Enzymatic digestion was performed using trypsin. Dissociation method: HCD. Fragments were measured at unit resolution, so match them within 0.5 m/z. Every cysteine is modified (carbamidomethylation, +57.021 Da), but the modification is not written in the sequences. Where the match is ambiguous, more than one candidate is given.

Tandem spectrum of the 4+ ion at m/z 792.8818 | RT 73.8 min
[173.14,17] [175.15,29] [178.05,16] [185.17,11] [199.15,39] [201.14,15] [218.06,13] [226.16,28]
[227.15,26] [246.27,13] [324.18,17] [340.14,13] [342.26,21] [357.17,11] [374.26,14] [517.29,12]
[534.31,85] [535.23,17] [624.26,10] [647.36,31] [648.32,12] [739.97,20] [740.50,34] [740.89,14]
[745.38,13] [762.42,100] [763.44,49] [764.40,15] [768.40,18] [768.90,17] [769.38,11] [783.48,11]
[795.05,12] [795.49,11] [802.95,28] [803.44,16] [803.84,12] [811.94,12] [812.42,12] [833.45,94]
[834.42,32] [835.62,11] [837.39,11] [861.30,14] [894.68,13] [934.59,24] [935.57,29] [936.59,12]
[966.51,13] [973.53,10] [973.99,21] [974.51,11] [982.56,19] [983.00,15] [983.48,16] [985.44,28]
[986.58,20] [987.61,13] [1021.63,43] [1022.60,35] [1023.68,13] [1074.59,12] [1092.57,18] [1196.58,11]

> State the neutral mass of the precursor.
3167.498 Da. Working: subtract the proton mass 1.00728 from the m/z, then multiply by 4.

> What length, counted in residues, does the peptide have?
Peptide length = 29 residues.

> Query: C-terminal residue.
The residue is arginine (R).

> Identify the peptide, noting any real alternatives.
LLDPQNTNSPLTHGCLDSLASTADICQAR
Conf.: firm, 99%
Could also be: none found

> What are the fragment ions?
175.15: y1; 246.27: y2; 374.26: y3; 534.31: y4; 647.36: y5; 762.42: y6; 833.45: y7; 934.59: y8; 1021.63: y9; 1092.57: y10; 342.26: b3; 982.56: b18++; 517.29: y4-NH3; 966.51: b9-NH3; 973.53: b18-H2O++; 199.15: a2; 324.18: y5++ or b3-H2O; 1074.59: b20++ or y10-H2O; 535.23: y4 isotope; 648.32: y5 isotope; 763.44: y6 isotope; 834.42: y7 isotope; 1022.60: y9 isotope